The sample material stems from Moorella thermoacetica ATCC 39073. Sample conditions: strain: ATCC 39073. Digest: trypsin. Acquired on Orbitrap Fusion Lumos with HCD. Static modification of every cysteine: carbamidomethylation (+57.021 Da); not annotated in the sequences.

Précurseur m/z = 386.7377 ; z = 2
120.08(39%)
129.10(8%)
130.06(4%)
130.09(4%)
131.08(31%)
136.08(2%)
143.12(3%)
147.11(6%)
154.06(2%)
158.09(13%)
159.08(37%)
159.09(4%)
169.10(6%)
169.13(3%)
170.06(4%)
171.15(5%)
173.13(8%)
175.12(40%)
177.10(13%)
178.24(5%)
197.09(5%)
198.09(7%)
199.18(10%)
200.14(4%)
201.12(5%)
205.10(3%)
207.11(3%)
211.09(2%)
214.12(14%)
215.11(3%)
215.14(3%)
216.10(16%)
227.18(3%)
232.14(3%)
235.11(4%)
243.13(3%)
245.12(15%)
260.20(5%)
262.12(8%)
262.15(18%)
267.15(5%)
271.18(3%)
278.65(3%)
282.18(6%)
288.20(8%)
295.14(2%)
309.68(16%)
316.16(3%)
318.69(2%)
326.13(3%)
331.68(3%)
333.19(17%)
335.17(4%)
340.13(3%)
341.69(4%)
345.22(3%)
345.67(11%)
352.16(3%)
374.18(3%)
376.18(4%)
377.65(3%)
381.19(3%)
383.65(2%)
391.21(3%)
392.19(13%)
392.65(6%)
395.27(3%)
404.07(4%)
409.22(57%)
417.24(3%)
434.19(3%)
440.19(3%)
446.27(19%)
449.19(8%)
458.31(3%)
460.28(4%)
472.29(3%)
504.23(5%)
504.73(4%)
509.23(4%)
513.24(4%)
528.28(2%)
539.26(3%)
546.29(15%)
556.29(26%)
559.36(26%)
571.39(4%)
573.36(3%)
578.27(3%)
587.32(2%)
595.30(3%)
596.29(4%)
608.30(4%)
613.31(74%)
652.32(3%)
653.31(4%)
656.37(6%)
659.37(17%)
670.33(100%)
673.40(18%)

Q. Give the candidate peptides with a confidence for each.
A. VNLLTGR (prob. 99%)

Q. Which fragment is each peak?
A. y1-17 at 158.09, y1 at 175.12, b2-17 at 197.09, b2 at 214.12, y2-17 at 215.11, y2 at 232.14, y5-18^2 at 271.18, y3-17 at 316.16, y3 at 333.19, y4 at 446.27, y5 at 559.36, y6-17 at 656.37, y6 at 673.40
Likely co-fragmented peptide: TGGFFSR, charge 2, m/z 386.19; its peaks: b2 at 159.08, b3 at 216.10, y2 at 262.15, y3 at 409.22, y4 at 556.29, y5 at 613.31, y6 at 670.33